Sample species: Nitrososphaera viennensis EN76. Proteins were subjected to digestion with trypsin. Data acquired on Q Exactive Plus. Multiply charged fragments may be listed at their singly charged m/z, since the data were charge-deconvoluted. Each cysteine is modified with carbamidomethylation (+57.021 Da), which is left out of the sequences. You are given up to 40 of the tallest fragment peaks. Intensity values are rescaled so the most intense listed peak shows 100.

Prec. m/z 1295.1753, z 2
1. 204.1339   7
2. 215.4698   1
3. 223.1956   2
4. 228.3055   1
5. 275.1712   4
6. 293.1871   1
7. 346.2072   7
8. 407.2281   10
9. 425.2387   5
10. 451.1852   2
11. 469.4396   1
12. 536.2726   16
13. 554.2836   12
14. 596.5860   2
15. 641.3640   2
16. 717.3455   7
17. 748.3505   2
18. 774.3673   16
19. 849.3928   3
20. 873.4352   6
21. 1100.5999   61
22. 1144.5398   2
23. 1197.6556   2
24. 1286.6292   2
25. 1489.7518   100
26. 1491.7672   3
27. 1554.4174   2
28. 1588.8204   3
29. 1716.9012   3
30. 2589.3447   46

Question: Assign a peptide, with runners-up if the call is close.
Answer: (pyro)-QVLTEYGVKVPPYALVTSEADAAGK (very high, 99%)

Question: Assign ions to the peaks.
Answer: y2+ at 204.1339, y3+ at 275.1712, y4+ at 346.2072, b4-H2O+ at 407.2281, b4+ at 425.2387, internal TEYG at 451.1852, b5-H2O+ at 536.2726, b5+ at 554.2836, internal PPYALV at 641.3640, b6+ at 717.3455, y8+ at 748.3505, b7+ at 774.3673, y9+ at 849.3928, b8+ at 873.4352, b10+ at 1100.5999, b11+ at 1197.6556, y15+ at 1489.7518, y16+ at 1588.8204, y17+ at 1716.9012, prec+ at 2589.3447

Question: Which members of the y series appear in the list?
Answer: y2, y3, y4, y8, y9, y15, y16 and y17.

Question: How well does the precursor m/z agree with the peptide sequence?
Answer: By calculation the m/z is 1295.1760, which means an error of -0.5 ppm.

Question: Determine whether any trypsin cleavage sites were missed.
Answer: Total missed: 1 (after K9).